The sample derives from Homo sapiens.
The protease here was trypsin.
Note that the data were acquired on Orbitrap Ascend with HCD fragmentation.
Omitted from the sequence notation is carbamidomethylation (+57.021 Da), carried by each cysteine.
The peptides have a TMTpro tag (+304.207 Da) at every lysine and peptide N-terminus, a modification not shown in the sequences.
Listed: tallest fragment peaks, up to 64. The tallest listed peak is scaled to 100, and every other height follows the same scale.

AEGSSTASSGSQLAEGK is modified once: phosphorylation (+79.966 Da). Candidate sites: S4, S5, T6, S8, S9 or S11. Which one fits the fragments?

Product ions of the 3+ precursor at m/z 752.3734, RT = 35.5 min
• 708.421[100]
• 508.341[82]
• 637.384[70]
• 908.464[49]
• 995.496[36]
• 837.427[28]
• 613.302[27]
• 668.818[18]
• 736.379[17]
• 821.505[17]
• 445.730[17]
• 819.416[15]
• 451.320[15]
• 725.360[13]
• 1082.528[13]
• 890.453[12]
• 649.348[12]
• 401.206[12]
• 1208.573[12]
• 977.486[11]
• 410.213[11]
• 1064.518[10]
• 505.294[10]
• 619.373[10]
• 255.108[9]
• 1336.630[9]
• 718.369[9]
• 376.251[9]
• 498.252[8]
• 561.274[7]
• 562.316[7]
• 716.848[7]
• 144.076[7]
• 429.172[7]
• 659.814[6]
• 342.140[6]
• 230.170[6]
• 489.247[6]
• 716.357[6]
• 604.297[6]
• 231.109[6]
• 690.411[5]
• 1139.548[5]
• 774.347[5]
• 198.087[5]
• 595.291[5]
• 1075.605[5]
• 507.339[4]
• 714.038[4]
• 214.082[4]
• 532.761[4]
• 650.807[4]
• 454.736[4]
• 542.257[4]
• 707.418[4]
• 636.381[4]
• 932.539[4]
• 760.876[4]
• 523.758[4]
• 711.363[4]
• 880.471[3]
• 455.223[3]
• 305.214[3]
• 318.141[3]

The modification is assigned to S11: AEGSSTASSGS[Phospho]QLAEGK. Checked against b9 at 1082.528 and b10 at 1139.548: S11 fits, no fit for S9. A fit to b8 at 995.496, b9 at 1082.528 and b10 at 1139.548 is obtained with S11 and not with S8. The ions b6 at 837.427, b7 at 908.464 and b8 at 995.496 fit S11 and not T6.

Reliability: 95%
Explained peaks: 451.32 -> y1; 508.34 -> y2; 637.38 -> y3; 708.42 -> y4; 821.51 -> y5; 376.25 -> b1; 505.29 -> b2; 562.32 -> b3; 649.35 -> b4; 736.38 -> b5; 837.43 -> b6; 908.46 -> b7; 995.50 -> b8; 1082.53 -> b9; 1139.55 -> b10; 619.37 -> y3-18; 690.41 -> y4-18; 932.54 -> y6-17; 1075.61 -> y8-98; 718.37 -> b5-18; 819.42 -> b6-18; 890.45 -> b7-18; 977.49 -> b8-18; 1064.52 -> b9-18; 1208.57 -> b11-98; 1336.63 -> b12-98; 880.47 -> a7; 305.21 -> whole tag